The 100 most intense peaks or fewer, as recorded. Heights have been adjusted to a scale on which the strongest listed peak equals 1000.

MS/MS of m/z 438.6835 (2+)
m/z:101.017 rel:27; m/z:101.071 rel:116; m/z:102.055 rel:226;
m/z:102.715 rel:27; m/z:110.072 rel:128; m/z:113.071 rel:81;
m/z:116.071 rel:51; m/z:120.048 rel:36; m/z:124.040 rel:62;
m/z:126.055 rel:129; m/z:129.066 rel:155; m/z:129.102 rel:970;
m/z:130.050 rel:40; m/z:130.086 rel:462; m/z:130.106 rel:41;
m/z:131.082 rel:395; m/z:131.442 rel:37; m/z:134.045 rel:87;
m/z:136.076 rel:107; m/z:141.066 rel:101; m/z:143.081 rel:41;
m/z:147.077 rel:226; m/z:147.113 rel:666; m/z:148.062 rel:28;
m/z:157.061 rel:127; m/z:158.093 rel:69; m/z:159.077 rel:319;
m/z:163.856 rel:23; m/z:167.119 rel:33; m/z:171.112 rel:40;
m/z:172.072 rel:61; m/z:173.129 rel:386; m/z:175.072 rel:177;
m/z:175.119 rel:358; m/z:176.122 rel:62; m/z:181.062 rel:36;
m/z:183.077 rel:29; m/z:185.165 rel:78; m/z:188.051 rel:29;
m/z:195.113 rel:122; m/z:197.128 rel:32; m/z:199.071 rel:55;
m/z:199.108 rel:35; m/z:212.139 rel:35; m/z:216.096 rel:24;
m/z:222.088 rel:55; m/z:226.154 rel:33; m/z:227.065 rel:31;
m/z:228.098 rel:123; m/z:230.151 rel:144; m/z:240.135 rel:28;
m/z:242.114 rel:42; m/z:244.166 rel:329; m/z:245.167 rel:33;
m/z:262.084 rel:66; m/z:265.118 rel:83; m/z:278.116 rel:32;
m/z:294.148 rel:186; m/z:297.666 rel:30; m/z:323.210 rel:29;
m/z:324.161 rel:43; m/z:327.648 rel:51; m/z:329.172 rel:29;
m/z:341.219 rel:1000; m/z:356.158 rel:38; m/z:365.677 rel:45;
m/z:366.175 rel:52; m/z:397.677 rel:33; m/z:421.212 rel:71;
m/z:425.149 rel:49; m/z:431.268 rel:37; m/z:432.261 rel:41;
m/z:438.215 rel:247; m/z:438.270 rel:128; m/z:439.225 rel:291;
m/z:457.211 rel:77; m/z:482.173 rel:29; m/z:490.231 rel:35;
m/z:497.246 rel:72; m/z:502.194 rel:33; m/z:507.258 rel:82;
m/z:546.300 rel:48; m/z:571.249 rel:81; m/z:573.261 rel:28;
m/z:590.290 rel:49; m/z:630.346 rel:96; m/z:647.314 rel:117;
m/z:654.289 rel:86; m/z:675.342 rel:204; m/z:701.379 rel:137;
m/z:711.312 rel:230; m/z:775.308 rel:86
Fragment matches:
y1 +K: 147.113
y2 +M(ox): 294.148
y3 +Y: 457.211
y4 +N: 571.249
y6 +GM(ox): 775.308
b2 +TG: 159.077
y1-H2O: 129.102
y1-NH3: 130.086
y2-CH4SO: 230.151
y4-CH4SO: 507.258
y5-CH4SO: 654.289
y6-CH4SO: 711.312
b2-H2O: 141.066
b3-CH4SO: 242.114
b4-CH4SO: 356.158
a2: 131.082
a3: 278.116
int(M(ox)NY): 425.149
int(GM(ox)NY): 482.173
imm(Y): 136.076
y1-H2O iso1: 130.106
Suggested sequence: TGM(ox)NYM(ox)K
Confidence: very high
PTMs: oxidation on M3 and oxidation on M6 | Molecular formula: C35H57N9O13S2 | Intensity explained: 38% | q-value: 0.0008 | Source protein: Cohesin subunit SA-1 (STAG1, Q8WVM7) | Protein's organism: Homo sapiens | Stretches of unproven order: none

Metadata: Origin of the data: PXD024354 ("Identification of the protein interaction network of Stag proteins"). Species of origin: Homo sapiens. The study maps chromatin-bound STAG1 (SA1) interaction partners in HCT116 cells with and without acute auxin-induced RAD21 (cohesin) degradation. SA1 immunoprecipitations from untreated, auxin-treated, control siRNA and SA1 siRNA cells, plus IgG mock pulldowns, were compared by label-free quantification in three biological replicates. Recorded for this sample: strain: HCT116 RAD21-mAID-mClover OsTIR1; material: chromatin-bound protein immunoprecipitate. Proteolysis was carried out with trypsin. Data acquired on Q Exactive. Note that fragments of known charge are reported as if singly charged.